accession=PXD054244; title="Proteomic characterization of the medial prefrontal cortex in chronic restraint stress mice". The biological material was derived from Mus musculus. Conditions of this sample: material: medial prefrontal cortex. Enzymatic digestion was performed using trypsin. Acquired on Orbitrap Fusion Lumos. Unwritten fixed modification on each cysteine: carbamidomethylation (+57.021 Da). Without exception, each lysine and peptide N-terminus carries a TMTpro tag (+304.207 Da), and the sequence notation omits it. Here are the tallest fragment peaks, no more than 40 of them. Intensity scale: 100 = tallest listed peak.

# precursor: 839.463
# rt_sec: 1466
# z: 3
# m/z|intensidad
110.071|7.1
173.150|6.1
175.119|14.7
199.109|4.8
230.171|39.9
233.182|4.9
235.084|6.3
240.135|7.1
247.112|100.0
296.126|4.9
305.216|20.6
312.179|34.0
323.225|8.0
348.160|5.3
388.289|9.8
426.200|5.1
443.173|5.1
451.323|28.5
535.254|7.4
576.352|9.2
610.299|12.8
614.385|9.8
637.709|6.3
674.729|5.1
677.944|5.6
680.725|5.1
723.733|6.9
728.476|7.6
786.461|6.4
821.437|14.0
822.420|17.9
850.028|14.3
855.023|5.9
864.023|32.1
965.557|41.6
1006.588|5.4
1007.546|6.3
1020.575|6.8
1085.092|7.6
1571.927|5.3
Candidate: KKGQEGGEPSEETPM (90%)
Modifications: only the fixed ones
Calculated monoisotopic mass: 2515.3410 Da
Explained intensity: 33%
Backbone bonds with an ion: 5 of 14
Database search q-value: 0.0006
Source protein: P2Y purinoceptor 12 (P2ry12, Q9CPV9)
Taxon: Mus musculus
Measured neutral mass: 2515.367 Da
Residues whose order the peaks leave open: K1-Q4, E5-E8, P9-E11, P14-M15
Annotation:
  247.112 y2
  305.216 cleaved tag
  348.160 y3
  677.944 b4(2+)
  855.023 b8-18(2+)
  864.023 b8(2+)
  1020.575 b11(2+)
  1085.092 b12(2+)